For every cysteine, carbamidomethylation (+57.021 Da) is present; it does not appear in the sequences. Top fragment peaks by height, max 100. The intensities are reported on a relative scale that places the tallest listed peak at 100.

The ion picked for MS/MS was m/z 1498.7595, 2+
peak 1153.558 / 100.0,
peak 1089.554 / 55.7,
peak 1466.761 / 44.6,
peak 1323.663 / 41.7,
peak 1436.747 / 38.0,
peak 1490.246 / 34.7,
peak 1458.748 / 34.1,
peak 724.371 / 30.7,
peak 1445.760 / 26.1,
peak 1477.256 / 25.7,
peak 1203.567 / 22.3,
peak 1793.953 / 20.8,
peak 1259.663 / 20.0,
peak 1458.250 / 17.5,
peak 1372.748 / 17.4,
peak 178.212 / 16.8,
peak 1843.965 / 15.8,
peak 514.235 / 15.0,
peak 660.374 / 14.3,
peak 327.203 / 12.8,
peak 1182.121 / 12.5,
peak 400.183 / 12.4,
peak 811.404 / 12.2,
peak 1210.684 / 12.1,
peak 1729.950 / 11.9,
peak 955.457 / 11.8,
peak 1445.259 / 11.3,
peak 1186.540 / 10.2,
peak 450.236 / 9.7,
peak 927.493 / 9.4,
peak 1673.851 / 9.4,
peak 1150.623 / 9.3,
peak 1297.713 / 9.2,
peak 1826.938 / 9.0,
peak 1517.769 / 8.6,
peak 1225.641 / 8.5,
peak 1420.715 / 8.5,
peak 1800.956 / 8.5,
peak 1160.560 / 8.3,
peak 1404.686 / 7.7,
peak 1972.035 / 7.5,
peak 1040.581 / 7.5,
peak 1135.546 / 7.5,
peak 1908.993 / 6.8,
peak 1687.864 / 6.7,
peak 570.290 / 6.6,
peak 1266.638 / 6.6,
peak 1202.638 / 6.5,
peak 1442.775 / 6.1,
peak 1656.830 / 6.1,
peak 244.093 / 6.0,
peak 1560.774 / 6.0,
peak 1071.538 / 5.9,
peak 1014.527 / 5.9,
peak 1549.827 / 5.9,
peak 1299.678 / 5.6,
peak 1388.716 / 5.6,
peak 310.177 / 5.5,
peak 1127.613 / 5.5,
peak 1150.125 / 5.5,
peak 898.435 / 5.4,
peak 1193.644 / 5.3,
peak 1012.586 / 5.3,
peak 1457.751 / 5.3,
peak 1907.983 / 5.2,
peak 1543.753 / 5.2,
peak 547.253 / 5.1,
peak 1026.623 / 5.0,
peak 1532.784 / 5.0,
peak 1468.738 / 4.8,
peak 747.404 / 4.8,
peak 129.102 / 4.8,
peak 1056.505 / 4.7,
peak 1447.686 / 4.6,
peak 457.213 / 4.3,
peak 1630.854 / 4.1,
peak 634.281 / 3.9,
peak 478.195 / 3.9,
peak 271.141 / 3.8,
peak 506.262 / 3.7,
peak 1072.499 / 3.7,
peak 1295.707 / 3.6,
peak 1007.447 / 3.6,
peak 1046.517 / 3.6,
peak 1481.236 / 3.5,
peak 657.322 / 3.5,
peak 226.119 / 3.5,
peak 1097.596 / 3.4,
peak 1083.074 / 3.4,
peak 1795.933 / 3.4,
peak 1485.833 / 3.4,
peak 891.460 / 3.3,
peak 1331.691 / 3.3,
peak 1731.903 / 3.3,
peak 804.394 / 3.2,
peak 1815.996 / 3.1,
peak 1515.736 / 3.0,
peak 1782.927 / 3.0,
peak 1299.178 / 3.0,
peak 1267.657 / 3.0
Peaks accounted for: y1-H2O+ at 129.102; EN internal at 244.093; y2+ at 310.177; PTK internal at 327.203; y4-CH4SO+ at 450.236; y3+ at 457.213; y4+ at 514.235; PTKEN internal at 570.290; b5+ at 634.281; y6-CH4SO+ at 660.374; y6+ at 724.371; y7-CH4SO+ at 747.404; y7+ at 811.404; y9-CH4SO+ at 891.460; y8+ at 898.435; y9+ at 955.457; y10+ at 1056.505; b9-NH3+ at 1072.499; y20++ at 1083.074; y11-CH4SO+ at 1089.554; y11-H2O+ at 1135.546; y22-CH4SO++ at 1150.125; y22-CH4SO++ 13C at 1150.623; y11+ at 1153.558; y22++ at 1182.121; b10-NH3+ at 1186.540; y23-CH4SO++ at 1193.644; y12-CH4SO+ at 1202.638; b10+ at 1203.567; y23++ at 1225.641; y13-CH4SO+ at 1259.663; y12+ at 1266.638; y12+ 13C at 1267.657; y24++ at 1299.178; y24++ 13C at 1299.678; y13+ at 1323.663; y14-CH4SO+ at 1372.748; y14+ at 1436.747; b12+ at 1447.686; precursor-CH4SO++ at 1466.761; y15-CH4SO+ at 1485.833; precursor-NH3++ at 1490.246; a13+ at 1532.784; b13-NH3+ at 1543.753; y15+ at 1549.827; b13+ at 1560.774; b14-NH3+ at 1656.830; b14+ at 1673.851; y17-CH4SO+ at 1729.950; y17+ at 1793.953; b16-NH3+ at 1826.938; b16+ at 1843.965; y18+ at 1907.983; y18+ 13C at 1908.993
Best candidate: [Acetyl]-IN[Deamidated]EFSPTKENPFILGLPTGSSPIGM[Oxidation]YK (prob. 0.99)
Modifications: acetylation on the N-terminus, deamidation on N2 and oxidation on M25 | Elemental formula: C137H210N30O43S | Calculated mass: 2995.4889 Da | Backbone bonds with an ion: 19 of 26 | Stretches of unproven order: I1-E3, P6-T7, K8-E9, P11-F12, P22-I23, Y26-K27

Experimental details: Sampled organism(s): Borreliella burgdorferi. Conditions of this sample: run type: fraction series; strain: B31-5A4; extract: total proteome, high pH reversed-phase fractionation; fraction: fraction 12.